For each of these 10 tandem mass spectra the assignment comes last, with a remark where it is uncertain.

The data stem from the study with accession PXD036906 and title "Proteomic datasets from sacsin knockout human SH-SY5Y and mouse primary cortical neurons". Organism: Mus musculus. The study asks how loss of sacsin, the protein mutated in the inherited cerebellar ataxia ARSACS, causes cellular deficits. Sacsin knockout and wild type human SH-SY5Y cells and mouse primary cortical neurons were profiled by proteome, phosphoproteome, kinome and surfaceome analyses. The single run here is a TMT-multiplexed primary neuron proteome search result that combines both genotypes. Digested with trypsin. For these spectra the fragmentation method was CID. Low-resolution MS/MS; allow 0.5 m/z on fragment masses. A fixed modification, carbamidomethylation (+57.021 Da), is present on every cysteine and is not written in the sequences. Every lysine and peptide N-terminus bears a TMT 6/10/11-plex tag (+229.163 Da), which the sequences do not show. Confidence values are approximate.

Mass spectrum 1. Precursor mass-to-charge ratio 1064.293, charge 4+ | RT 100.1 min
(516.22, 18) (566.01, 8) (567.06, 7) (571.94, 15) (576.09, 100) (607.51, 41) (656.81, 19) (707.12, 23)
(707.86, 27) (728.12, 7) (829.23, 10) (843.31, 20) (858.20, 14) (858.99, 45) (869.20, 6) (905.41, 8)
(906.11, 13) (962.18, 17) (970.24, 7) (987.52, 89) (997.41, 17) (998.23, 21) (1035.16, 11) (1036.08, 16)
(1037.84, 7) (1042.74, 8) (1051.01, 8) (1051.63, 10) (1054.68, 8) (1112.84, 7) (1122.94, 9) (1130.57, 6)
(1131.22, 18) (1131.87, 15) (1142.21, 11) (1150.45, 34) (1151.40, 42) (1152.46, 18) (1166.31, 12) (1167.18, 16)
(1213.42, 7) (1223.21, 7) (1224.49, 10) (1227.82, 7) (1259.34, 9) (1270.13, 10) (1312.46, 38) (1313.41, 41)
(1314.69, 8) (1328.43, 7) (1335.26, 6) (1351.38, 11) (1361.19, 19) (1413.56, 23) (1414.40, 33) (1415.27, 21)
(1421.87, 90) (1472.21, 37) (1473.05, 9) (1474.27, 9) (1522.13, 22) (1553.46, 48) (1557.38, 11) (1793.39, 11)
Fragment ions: {"843.31": "y8", "1150.45": "y11 +PPL", "576.09": "y11 2+", "987.52": "y19 2+", "1051.01": "y20 2+ +Q", "1131.22": "y21 2+ +C", "1166.31": "y22 2+ +A", "1223.21": "y23 2+ +L", "1472.21": "y28 2+", "516.22": "b3 +QGT", "728.12": "b5 +PD", "829.23": "b6 +T", "1213.42": "b10", "1312.46": "b11 +V", "656.81": "b11 2+", "1413.56": "b12 +T", "905.41": "b16 2+", "1270.13": "b22 2+", "869.20": "b7-NH3", "858.20": "a7 or y17 2+", "997.41": "b8-NH3 or b18 2+"}
Putative peptide: QGTPDTGQQAVTPDLALACQPCPPAN(+0.98)GQPPLGSLQALVR (prob. 0.45); anything else (prob. 0.55)

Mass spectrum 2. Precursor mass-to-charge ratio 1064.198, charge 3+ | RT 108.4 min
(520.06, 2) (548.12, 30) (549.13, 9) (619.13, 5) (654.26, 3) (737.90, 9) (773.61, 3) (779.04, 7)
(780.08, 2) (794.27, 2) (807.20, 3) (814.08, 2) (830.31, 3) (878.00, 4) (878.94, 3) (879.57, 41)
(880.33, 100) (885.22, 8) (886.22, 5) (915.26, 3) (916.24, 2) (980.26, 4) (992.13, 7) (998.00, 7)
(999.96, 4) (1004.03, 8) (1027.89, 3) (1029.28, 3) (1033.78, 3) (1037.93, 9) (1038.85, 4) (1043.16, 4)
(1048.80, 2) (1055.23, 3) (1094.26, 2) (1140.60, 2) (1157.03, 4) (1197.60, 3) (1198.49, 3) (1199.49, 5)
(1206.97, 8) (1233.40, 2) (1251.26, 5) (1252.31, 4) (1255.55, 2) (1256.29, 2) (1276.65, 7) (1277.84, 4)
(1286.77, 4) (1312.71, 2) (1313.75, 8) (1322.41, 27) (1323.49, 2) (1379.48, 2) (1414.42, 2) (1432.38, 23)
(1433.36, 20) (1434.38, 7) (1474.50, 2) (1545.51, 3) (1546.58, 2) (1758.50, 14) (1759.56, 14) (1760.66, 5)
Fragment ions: {"548.12": "y5", "619.13": "y6 +A", "779.04": "y7 +C", "878.00": "y8 +V", "1432.38": "y14", "915.26": "b6", "1474.50": "b11", "737.90": "b11 2+", "1545.51": "b12 +A", "1758.50": "b14 +NV", "880.33": "b14 2+", "1157.03": "b20 2+", "1322.41": "b23 2+ +VCA", "1414.42": "y14-H2O", "885.22": "y18-H2O 2+", "1033.78": "b18-H2O 2+", "549.13": "y5 iso1", "780.08": "y7 iso1", "878.94": "y8 iso1", "1433.36": "y14 iso1", "1546.58": "b12 iso1", "1759.56": "b14 iso1"}
Putative peptide: CLGELICTLNAANVPAGTEVVCAPPTAY (prob. 0.90)
Theoretical neutral mass: 3189.5711 Da; Intensity explained: 59%; Bonds covered: 8 of 27; Cleavage: one end was not made by the enzyme

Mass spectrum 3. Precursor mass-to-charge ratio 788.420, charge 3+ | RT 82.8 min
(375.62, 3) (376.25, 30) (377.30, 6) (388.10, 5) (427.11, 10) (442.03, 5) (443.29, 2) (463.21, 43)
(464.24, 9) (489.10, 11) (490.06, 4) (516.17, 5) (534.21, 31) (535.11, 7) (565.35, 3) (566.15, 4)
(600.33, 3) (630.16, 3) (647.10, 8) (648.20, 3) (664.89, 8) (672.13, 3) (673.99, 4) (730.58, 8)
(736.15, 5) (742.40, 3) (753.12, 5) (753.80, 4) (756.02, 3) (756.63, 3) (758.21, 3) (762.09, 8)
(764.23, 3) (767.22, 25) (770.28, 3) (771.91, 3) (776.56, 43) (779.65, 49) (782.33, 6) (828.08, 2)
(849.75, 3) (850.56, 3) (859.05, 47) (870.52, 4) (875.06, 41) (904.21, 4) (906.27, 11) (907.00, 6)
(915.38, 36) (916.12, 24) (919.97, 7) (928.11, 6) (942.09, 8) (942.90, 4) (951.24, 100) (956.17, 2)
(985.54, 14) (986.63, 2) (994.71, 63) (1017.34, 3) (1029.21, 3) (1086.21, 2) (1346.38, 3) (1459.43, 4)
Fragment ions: {"376.25": "y1 +K", "463.21": "y2 +S", "534.21": "y3 +A", "647.10": "y4 +L", "776.56": "y5 +E", "388.10": "b2 +SA", "489.10": "b3 +T", "859.05": "b15 2+", "951.24": "b17 2+ +LA", "994.71": "b18 2+ +S", "516.17": "y3-H2O", "664.89": "b12-H2O 2+", "906.27": "b16-H2O 2+", "942.09": "b17-H2O 2+", "985.54": "b18-H2O 2+", "915.38": "b7 or b16 2+", "377.30": "y1 iso1", "464.24": "y2 iso1", "490.06": "b3 iso1", "535.11": "y3 iso1", "648.20": "y4 iso1"}
Putative peptide: SATPNQSGGTSEIQELASK (prob. 0.99)
Theoretical neutral mass: 2362.2382 Da; Intensity explained: 63%; Bonds covered: 7 of 18; Cleavage: one end was not made by the enzyme

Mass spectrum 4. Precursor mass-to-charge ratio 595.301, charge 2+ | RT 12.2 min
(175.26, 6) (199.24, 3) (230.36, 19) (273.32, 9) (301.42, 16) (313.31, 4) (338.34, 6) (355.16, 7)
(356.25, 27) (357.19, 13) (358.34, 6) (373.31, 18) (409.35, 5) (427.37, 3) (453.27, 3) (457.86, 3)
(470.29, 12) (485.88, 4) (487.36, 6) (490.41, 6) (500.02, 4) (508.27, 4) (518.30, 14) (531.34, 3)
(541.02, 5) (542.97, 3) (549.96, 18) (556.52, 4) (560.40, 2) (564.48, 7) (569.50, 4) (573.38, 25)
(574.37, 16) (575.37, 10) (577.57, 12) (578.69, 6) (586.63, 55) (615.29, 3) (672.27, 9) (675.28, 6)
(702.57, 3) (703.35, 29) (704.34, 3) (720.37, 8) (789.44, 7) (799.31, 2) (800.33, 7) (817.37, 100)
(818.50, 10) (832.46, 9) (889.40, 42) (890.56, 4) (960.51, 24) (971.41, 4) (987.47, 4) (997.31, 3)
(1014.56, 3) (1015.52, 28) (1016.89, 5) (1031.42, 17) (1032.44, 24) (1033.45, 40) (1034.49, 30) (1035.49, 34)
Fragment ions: {"175.26": "y1 +R", "373.31": "y3 +PT", "487.36": "y4 +N", "615.29": "y5 +Q", "672.27": "y6 +G", "832.46": "y7 +C", "889.40": "y8 +G", "301.42": "b1 +A", "518.30": "b3 +GC", "575.37": "b4 +G", "703.35": "b5 +Q", "817.37": "b6 +N", "1015.52": "b8 +PT", "355.16": "y3-H2O", "356.25": "y3-NH3", "470.29": "y4-NH3", "800.33": "b6-NH3", "273.32": "a1", "490.41": "a3", "789.44": "a6", "586.63": "precursor-H2O 2+", "704.34": "b5 iso1", "818.50": "b6 iso1", "890.56": "y8 iso1"}
Putative peptide: AGCGQNPTR (prob. 0.99)
Theoretical neutral mass: 1188.5872 Da; Intensity explained: 53%; Bonds covered: 7 of 8; Cleavage: one end was not made by the enzyme

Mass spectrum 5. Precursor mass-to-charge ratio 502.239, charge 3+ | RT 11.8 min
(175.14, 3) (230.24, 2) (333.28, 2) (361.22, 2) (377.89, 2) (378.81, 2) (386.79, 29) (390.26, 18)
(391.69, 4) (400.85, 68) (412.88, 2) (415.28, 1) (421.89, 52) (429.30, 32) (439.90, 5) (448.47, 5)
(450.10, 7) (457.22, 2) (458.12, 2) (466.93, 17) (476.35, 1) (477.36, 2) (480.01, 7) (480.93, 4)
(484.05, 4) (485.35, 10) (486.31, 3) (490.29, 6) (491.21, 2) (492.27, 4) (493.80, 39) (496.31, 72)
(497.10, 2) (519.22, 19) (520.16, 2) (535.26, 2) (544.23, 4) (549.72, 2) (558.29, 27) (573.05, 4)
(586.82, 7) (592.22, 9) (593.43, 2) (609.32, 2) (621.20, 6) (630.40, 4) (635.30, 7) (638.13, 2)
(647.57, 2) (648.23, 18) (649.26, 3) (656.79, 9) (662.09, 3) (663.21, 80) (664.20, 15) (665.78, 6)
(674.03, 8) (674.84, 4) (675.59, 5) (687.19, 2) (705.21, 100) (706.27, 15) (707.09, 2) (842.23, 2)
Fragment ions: {"175.14": "y1 +R", "390.26": "y4 +GSA", "519.22": "y5 +E", "648.23": "y6 +E", "705.21": "y7 +G", "421.89": "y8 2+ +H", "457.22": "y9 2+ +A", "535.26": "b3 +MSS", "592.22": "b4 +G", "663.21": "b5 +A", "400.85": "b6 2+ +H", "429.30": "b7 2+ +G", "493.80": "b8 2+ +E", "558.29": "b9 2+ +E", "586.82": "b10 2+ +G", "630.40": "b11 2+ +S", "665.78": "b12 2+ +A", "656.79": "b12-H2O 2+", "635.30": "a5", "496.31": "precursor-H2O 3+", "649.26": "y6 iso1", "664.20": "b5 iso1", "706.27": "y7 iso1"}
Putative peptide: MSSGAHGEEGSAR (prob. 0.99)
Theoretical neutral mass: 1503.6939 Da; Intensity explained: 78%; Bonds covered: 10 of 12; Cleavage: one end was not made by the enzyme

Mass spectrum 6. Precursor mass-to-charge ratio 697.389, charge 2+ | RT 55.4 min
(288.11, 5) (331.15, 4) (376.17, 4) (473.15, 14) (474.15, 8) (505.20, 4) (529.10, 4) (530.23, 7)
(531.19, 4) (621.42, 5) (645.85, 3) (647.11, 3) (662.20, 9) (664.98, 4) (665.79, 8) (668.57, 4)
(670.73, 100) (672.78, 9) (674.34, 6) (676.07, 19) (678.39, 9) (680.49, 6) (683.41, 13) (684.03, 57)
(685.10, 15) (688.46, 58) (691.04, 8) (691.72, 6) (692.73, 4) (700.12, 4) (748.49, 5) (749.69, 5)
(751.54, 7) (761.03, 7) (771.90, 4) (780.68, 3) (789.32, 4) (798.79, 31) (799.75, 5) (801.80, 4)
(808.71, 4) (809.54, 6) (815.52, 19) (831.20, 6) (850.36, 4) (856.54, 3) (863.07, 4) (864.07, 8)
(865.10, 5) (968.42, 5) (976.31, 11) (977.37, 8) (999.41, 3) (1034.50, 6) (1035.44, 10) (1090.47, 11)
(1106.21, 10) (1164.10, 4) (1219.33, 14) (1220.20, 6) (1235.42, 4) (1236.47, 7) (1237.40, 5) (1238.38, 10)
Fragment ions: {"530.23": "y4", "864.07": "y7 +NGY", "1034.50": "y9 +GL", "529.10": "b3 +EGL", "700.12": "b5 +NG", "976.31": "b7 +YL", "676.07": "y5-NH3", "331.15": "a1", "865.10": "y7 iso1"}
Putative peptide: EGLNGYLIER at M+1 (prob. 0.98)
Theoretical neutral mass: 1391.7612 Da; Intensity explained: 10%; Bonds covered: 5 of 9

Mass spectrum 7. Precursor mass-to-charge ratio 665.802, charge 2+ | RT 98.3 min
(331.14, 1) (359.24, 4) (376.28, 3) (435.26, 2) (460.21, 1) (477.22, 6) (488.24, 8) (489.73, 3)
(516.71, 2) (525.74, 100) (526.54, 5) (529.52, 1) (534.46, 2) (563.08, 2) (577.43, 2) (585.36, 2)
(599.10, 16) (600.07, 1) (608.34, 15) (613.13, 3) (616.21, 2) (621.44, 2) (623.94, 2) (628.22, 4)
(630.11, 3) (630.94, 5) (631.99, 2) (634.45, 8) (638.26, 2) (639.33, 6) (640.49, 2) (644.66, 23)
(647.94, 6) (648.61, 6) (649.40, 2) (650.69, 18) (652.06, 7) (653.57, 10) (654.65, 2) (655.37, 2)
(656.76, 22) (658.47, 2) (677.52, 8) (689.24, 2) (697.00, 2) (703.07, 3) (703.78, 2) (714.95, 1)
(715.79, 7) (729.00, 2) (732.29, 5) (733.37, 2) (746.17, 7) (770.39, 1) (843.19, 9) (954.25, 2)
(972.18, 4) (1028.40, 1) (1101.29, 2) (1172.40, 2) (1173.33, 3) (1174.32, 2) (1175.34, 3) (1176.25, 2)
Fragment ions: {"628.22": "y5", "843.19": "y8 +GAS", "359.24": "b1 +E", "488.24": "b2 +E", "616.21": "b4 +GA", "656.76": "precursor-H2O 2+"}
Putative peptide: EEGASPLDFD and a sodium ion in place of a proton (+21.982 Da), position not fixed by the fragments (prob. 0.40); anything else (prob. 0.60)

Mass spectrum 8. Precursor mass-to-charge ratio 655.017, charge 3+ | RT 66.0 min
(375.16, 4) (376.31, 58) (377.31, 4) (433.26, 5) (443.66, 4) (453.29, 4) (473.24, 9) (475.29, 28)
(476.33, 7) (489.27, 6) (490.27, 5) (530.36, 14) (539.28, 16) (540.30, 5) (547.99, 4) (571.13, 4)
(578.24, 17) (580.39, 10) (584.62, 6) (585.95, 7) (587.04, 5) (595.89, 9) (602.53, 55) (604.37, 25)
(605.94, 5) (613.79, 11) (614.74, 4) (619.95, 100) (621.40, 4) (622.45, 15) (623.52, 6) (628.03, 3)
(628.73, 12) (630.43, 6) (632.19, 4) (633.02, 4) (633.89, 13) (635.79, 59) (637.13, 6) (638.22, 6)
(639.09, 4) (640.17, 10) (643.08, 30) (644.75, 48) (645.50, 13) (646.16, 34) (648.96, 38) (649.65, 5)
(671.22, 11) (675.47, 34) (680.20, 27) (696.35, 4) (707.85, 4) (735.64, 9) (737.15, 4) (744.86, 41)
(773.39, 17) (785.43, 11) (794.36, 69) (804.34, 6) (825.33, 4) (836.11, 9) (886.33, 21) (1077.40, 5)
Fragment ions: {"376.31": "y1 +K", "475.29": "y2 +V", "604.37": "y3 +E", "675.47": "y4 +A", "453.29": "y6 2+ +TE", "539.28": "y8 2+ +N(+0.98)G", "595.89": "y9 2+ +I", "773.39": "b5", "886.33": "b6 +I", "580.39": "b9 2+ +N(+0.98)GT", "644.75": "b10 2+ +E", "744.86": "b12 2+ +AE", "794.36": "b13 2+ +V", "635.79": "b10-H2O 2+", "671.22": "b11-H2O 2+", "785.43": "b13-H2O 2+", "473.24": "y7-NH3 2+ or y7-H2O 2+", "648.96": "precursor-H2O 3+", "377.31": "y1 iso1", "476.33": "y2 iso1"}
Putative peptide: NQDSVIN(+0.98)GTEAEVK (prob. 0.98)
Theoretical neutral mass: 1962.0311 Da; Intensity explained: 51%; Bonds covered: 8 of 13

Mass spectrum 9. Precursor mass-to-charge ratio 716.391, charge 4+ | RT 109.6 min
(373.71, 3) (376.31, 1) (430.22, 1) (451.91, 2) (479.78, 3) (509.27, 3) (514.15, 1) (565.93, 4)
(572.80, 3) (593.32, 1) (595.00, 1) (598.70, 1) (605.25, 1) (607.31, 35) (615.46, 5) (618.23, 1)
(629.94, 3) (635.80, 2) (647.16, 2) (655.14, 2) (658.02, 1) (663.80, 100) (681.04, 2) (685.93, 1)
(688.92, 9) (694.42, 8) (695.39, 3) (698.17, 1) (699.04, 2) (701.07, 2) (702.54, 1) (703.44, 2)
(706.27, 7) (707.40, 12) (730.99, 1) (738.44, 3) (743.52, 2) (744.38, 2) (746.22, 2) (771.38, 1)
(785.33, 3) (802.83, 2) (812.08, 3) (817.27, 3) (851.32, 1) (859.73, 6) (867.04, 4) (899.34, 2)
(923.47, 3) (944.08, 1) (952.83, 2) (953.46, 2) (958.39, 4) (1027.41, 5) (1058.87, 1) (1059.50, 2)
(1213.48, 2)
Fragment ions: {"373.71": "y5 2+", "509.27": "y7 2+ +DR", "565.93": "y8 2+ +I", "615.46": "y9 2+ +V", "688.92": "y10 2+ +F", "738.44": "y11 2+ +V", "802.83": "y12 2+ +E", "635.80": "y14 3+ +WN", "958.39": "b7", "694.42": "b10 2+ +WNE", "867.04": "b13 2+ +VFV", "923.47": "b14 2+ +I"}
Putative peptide: ETTGIQVWNEVFVIDRPN(+0.98)GTK (prob. 0.90)
Theoretical neutral mass: 2861.5329 Da; Intensity explained: 18%; Bonds covered: 8 of 20

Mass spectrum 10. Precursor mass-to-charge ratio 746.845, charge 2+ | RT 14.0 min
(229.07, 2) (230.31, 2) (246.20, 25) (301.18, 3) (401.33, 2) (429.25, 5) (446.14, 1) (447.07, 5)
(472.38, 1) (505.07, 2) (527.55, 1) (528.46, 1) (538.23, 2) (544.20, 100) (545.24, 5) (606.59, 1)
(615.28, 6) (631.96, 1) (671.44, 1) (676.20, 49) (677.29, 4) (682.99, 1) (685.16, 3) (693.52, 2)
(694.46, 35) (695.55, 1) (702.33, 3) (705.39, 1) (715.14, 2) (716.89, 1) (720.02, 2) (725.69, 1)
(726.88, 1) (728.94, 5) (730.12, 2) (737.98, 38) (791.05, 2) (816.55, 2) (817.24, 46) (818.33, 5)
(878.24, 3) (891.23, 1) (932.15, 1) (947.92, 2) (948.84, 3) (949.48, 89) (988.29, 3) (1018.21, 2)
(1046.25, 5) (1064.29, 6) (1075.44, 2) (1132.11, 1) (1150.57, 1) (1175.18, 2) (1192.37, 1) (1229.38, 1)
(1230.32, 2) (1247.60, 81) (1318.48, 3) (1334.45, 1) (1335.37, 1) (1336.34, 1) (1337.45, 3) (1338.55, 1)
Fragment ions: {"246.20": "y2 +AR", "505.07": "y5 +SGD", "676.20": "y7 +GN", "878.24": "y9 +SD", "949.48": "y10 +A", "1064.29": "y11 +N(+0.98)", "301.18": "b1 +A", "429.25": "b2 +Q", "544.20": "b3 +N(+0.98)", "615.28": "b4 +A", "702.33": "b5 +S", "817.24": "b6 +D", "988.29": "b8 +GN", "1075.44": "b9 +S", "1247.60": "b11 +GD", "1318.48": "b12 +A", "1046.25": "y11-H2O", "685.16": "b5-NH3", "1230.32": "b11-NH3", "401.33": "a2", "737.98": "precursor-H2O 2+", "545.24": "b3 iso1", "677.29": "y7 iso1", "818.33": "b6 iso1"}
Putative peptide: AQN(+0.98)ASDGNSGDAR (prob. 0.99)
Theoretical neutral mass: 1491.6753 Da; Intensity explained: 83%; Bonds covered: 10 of 12